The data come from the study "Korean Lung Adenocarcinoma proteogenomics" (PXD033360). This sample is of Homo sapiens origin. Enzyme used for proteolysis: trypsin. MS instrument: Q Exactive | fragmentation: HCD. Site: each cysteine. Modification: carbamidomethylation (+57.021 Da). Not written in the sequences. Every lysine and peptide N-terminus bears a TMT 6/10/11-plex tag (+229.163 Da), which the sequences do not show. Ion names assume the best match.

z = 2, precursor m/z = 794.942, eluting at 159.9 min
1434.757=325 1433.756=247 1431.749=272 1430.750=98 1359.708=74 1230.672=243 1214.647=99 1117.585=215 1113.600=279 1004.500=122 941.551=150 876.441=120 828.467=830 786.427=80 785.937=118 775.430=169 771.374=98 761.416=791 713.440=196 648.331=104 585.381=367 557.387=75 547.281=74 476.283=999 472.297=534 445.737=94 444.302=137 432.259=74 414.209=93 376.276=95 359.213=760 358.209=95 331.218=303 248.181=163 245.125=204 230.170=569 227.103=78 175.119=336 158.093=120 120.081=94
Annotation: 175.12 y1, 476.28 y4, 648.33 y6, 761.42 y7, 876.44 y8, 1004.50 y9, 1117.59 y10, 1230.67 y11, 359.21 b1, 472.30 b2, 585.38 b3, 713.44 b4, 828.47 b5, 941.55 b6, 1113.60 b8, 1214.65 b9, 158.09 y1-NH3, 245.13 y2-NH3, 358.21 y3-NH3, 331.22 a1, 444.30 a2, 557.39 a3, 785.94 precursor-H2O++, 786.43 precursor-NH3++, 230.17 intact tag
Top hit: ELLQDIGDTLSR
How sure: almost certain
Modifications: only the fixed ones | Molecular formula: C65[13C]4H118N17[15N]O24 | Theoretical neutral mass: 1587.8671 Da | Backbone bonds with an ion: 9 of 11 | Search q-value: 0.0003 | Source protein: Zinc finger protein RFP (TRIM27, P14373) | Stretches of unproven order: G7-D8, L10-S11